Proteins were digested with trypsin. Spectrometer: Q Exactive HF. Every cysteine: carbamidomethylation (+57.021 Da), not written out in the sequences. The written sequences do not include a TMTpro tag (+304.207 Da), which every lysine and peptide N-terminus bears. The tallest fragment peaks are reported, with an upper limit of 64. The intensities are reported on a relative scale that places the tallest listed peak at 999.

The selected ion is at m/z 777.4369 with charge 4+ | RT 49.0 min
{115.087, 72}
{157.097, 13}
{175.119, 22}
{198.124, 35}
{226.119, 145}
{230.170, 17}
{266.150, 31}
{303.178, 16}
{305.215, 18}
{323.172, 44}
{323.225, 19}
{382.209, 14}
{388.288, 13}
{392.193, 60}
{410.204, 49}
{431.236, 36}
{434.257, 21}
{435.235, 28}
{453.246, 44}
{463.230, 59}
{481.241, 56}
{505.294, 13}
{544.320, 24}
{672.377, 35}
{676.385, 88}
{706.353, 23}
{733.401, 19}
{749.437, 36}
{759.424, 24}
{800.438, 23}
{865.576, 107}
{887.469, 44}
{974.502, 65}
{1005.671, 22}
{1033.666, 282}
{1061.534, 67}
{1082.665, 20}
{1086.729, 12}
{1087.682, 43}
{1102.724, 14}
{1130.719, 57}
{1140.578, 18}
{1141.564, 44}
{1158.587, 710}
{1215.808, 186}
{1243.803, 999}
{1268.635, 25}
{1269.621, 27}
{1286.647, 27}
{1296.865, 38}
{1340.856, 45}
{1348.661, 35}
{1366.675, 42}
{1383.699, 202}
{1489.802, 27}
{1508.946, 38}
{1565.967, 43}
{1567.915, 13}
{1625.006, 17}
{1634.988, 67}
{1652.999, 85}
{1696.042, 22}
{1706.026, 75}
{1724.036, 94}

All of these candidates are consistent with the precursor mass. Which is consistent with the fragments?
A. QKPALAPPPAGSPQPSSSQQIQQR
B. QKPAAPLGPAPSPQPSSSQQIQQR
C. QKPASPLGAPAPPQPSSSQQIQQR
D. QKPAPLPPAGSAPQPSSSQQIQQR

D

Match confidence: 0.99
Fragment annotation:
mz,ion
175.119,y1
303.178,y2
431.236,y3
544.320,y4
672.377,y5
800.438,y6
887.469,y7
974.502,y8
1061.534,y9
1158.587,y10
1286.647,y11
1383.699,y12
865.576,b2
1033.666,b4
1130.719,b5
1243.803,b6
1340.856,b7
1508.946,b9
1565.967,b10
1652.999,b11
1724.036,b12
435.235,y7-H2O 2+
1140.578,y10-H2O
1141.564,y10-NH3
1268.635,y11-H2O
1269.621,y11-NH3
1366.675,y12-NH3
1634.988,b11-H2O
1706.026,b12-H2O
1005.671,a4
1102.724,a5
1215.808,a6
1625.006,a11
1696.042,a12
198.124,PQ-CO internal
226.119,PQ internal
266.150,PAP internal
323.172,PQP internal
410.204,PQPS internal
481.241,PPAGSA internal
305.215,whole tag